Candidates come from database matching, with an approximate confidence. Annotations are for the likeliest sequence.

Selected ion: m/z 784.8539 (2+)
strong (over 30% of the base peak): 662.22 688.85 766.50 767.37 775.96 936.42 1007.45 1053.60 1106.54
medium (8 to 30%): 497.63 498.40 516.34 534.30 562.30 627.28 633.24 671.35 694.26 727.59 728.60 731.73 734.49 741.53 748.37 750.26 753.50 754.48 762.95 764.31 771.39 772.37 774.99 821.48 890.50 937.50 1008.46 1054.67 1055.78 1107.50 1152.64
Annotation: y6 (734.49), y7 (821.48), y8 (936.42), y9 (1007.45), y10 (1106.54), y11²⁺ (627.28), y13²⁺ (728.60), b5 (562.30), b7 (748.37), a5 (534.30), y5 or b6 (633.24), parent-H2O²⁺ (775.96), y8+i (937.50), y9+i (1008.46), y10+i (1107.50)
Suggested sequence: IDSM[Oxidation]VADSTEDEIK - 0.99
PTMs: oxidation on M4; Chemical formula: C63H105N15O29S; Theoretical neutral mass: 1567.6923 Da; Precursor mass error: +0.6 ppm; Explained intensity: 48%; Bonds covered: 7 of 13; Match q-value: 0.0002; Protein's organism: Ceratopteris richardii

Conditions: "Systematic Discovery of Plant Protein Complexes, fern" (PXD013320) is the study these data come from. The sample material stems from Ceratopteris richardii. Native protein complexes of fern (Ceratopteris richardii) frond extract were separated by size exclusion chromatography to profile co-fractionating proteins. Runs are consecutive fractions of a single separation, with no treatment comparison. Sample conditions: run type: fraction series; material: frond extract; extract: native extract, size exclusion chromatography. Enzyme used for proteolysis: trypsin. Note that the instrument was Orbitrap Fusion. Low-resolution MS/MS; allow 0.5 m/z on fragment masses.